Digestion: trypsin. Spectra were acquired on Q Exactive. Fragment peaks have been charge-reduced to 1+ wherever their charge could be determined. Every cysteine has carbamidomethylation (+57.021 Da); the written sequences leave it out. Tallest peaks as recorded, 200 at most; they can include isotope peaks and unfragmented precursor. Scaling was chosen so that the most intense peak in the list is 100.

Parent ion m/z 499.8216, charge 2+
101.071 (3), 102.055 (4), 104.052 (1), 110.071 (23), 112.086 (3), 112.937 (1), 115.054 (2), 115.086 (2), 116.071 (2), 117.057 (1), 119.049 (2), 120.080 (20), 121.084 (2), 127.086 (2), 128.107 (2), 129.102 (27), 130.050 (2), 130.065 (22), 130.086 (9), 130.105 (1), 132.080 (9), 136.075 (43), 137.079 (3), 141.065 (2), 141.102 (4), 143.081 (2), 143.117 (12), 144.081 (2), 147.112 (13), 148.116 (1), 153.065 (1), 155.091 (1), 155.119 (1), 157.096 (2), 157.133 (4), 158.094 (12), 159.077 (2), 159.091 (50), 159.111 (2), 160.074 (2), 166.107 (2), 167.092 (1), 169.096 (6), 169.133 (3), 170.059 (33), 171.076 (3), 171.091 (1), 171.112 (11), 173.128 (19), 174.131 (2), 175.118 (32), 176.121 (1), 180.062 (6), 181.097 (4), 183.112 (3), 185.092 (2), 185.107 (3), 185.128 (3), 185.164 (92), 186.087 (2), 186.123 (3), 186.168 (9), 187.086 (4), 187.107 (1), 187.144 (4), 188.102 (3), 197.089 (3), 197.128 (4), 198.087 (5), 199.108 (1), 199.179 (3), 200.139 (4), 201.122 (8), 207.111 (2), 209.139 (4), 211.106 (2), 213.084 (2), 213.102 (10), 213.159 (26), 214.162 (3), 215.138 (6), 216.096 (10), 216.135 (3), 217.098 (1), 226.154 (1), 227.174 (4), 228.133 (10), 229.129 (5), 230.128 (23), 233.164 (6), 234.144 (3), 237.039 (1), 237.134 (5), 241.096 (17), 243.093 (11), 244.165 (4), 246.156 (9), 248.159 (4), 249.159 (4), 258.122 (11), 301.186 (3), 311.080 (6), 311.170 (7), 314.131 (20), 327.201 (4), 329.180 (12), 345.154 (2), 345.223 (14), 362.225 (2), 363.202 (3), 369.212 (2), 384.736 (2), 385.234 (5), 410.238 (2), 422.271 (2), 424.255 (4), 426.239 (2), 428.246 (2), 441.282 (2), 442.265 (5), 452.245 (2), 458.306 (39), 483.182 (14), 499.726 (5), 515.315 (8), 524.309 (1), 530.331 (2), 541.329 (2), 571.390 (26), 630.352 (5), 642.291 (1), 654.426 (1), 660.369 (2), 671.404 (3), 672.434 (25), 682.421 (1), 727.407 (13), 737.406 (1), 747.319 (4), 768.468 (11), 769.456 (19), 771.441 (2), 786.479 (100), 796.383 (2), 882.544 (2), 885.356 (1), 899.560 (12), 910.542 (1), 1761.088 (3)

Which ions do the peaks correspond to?
y1 +R at 175.12 | y2 +A at 246.16 | y3 +V at 345.22 | y4 +L at 458.31 | y5 +L at 571.39 | y6 +T at 672.43 | y7 +N at 786.48 | y8 +L at 899.56 | b2 +VL at 213.16 | b3 +N at 327.20 | b4 +T at 428.25 | b5 +L at 541.33 | y1-NH3 at 158.09 | y2-NH3 at 229.13 | y4-NH3 at 441.28 | y7-H2O at 768.47 | y7-NH3 at 769.46 | y7-H2O 2+ at 384.74 | y7-NH3 2+ at 385.23 | y8-NH3 at 882.54 | b4-H2O at 410.24 | b5-NH3 at 524.31 | a2 at 185.16 | int VA-CO at 143.12 | int VA at 171.11 | int TL-CO at 187.14 | int NT-CO at 188.10 | int TL-H2O at 197.13 | int NT-H2O at 198.09 | int LL-CO at 199.18 | int LN-CO at 200.14 | int TL at 215.14 | int NT at 216.10 | int LL at 227.17 | int LN at 228.13 | int LNT-H2O at 311.17 | int LNT at 329.18 | int LNTL at 442.27 | immonium R-NH3 at 112.09 | y1 13C at 176.12 | a2 13C at 186.17 | b2 13C at 214.16 | int NT 13C at 217.10

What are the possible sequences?
VLNTLLVAR
Probability: 0.99

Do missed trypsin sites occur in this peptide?
Count: 0.